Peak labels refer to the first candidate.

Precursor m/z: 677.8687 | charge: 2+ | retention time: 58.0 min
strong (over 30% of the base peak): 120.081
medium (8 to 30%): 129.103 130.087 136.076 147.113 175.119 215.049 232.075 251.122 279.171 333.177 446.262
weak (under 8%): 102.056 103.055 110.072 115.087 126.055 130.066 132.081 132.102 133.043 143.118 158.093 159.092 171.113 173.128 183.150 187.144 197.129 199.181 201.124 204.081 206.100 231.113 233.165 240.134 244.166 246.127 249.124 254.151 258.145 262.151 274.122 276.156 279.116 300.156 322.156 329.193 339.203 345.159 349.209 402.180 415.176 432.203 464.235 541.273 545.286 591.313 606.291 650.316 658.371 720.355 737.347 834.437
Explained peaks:
* 132.102 = y(1) +I
* 279.171 = y(2) +F
* 171.113 = b(2) +IG
* 258.145 = b(3) +S
* 834.437 = b(8)
* 240.134 = b(3)-H2O
* 339.203 = b(4)-H2O
* 143.118 = a(2)
* 300.156 = internal EGI
* 102.056 = immonium E
* 120.081 = immonium F
* 136.076 = immonium Y
Putative peptide: IGSVKYEGIEFI - 90%
Modifications: none
Chemical formula: C64H99N13O19
Share of listed intensity explained: 38%
Bonds covered: 5 of 11
Protein match: Soluble calcium-activated nucleotidase 1 (CANT1, Q8WVQ1)
Observed mass: 1353.723 Da
Residues whose order the peaks leave open: I1-G2, V4-G8, I9-E10
Likely co-fragmented peptide: MFIGGLSWDTTK/2 at m/z 678.34, with y(1) 147.113, b(2) 279.116, y(3) 349.209, y(4) 464.235, y(5) 650.316, y(6) 737.347

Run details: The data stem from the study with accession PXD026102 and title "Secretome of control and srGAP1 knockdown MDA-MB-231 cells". Species sampled: Homo sapiens. The sample: strain: MDA-MB-231; material: conditioned medium (secretome); health: breast cancer; time: 48 h conditioning. The protease used was trypsin. Measured on Q Exactive HF.